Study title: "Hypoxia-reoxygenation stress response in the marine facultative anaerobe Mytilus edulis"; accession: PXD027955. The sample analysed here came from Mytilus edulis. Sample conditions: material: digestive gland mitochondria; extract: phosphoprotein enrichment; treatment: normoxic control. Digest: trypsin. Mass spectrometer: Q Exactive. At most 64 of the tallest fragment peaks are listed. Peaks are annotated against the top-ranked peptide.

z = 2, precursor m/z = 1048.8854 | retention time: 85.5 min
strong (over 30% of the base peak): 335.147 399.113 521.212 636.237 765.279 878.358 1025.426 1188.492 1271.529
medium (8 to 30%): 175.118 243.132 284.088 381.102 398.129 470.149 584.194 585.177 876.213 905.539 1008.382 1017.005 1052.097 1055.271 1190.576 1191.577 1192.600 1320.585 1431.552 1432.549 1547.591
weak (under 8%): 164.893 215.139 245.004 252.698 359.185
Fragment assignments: y1+ (175.118); IE-CO internal (215.139); IE internal (243.132); b3-NH3+ (284.088); y2+ (335.147); b4-H2O+ (398.129); b4-NH3+ (399.113); b5-NH3+ (470.149); y4+ (521.212); b6-H2O+ (584.194); b6-NH3+ (585.177); y5+ (636.237); y6+ (765.279); y7+ (878.358); y8+ (1025.426); y9+ (1188.492); y10-CH4SO+ (1271.529); y11-CH4SO+ (1431.552); y11-CH4SO+ isotope (1432.549)
Best candidate: QGDDADC(+57.02)M(+15.99)YFIEDGEC(+57.02)R
Confidence in the match: 0.99
Next best: none in contention
Modified residues: carbamidomethylation on C7, oxidation on M8 and carbamidomethylation on C16; Monoisotopic mass: 2095.7558 Da; Precursor error: +0.2 ppm; Bond coverage: 8 of 16; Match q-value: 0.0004; Observed mass: 2095.756 Da; Residues the ladder does not order: Q1-M8, G14-E15